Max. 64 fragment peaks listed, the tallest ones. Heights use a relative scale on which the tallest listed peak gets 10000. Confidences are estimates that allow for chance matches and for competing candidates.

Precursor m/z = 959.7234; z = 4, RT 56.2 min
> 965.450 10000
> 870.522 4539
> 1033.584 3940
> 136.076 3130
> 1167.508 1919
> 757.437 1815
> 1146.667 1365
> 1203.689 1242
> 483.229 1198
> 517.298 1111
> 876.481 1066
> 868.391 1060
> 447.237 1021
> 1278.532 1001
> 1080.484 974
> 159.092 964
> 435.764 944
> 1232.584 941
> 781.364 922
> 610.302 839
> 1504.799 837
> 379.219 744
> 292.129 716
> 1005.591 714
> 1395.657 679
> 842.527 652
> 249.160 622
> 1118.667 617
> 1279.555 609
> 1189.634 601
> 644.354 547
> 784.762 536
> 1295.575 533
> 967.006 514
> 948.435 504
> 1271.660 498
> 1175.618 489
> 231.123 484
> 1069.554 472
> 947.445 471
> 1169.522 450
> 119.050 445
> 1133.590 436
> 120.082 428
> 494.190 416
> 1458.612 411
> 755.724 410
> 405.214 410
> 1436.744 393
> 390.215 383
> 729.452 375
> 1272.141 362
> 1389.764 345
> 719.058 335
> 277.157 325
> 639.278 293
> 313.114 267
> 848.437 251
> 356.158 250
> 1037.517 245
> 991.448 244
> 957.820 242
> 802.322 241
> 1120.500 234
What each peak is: {"390.215": "y3", "447.237": "y4", "610.302": "y5", "781.364": "y7", "868.391": "y8", "965.450": "y9", "483.229": "y9(2+)", "1080.484": "y10", "1167.508": "y11", "1295.575": "y12", "1458.612": "y13", "644.354": "b6", "757.437": "b7", "379.219": "b7(2+)", "870.522": "b8", "435.764": "b8(2+)", "1033.584": "b9", "517.298": "b9(2+)", "1146.667": "b10", "1203.689": "b11", "1389.764": "b12", "1504.799": "b13", "967.006": "b16(2+)", "755.724": "b19(3+)", "1189.634": "b20(2+)", "957.820": "b24(3+)", "947.445": "y9-H2O", "948.435": "y9-NH3", "1278.532": "y12-NH3", "639.278": "y12-H2O(2+)", "876.481": "b15-H2O(2+)", "842.527": "a8", "1005.591": "a9", "249.160": "LY-CO internal", "277.157": "LY internal", "292.129": "YQ internal", "356.158": "PSGN internal", "405.214": "QLY internal", "494.190": "YQSD internal", "120.082": "Imm-F", "136.076": "Imm-Y", "159.092": "Imm-W"}
Proposed peptide: RPFGVSLLYIGWDKHYGFQLYQSDPSGNYGGWK
Certainty: near certain
Modified residues: none | Formula: C182H251N45O48 | Calculated monoisotopic mass: 3834.8583 Da | Precursor mass error: +1.6 ppm | Share of listed intensity explained: 84% | Protein match: Proteasome subunit alpha type-4 (PSMA4, P25789) | Species: Homo sapiens | Neutral mass: 3834.864 Da | Order not shown by the fragments: R1-S6, K14-Y16, G17-Q19, G27-N28, G31-K33

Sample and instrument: Sample from Homo sapiens. The enzyme used for digestion was trypsin. Spectra were acquired by HCD fragmentation.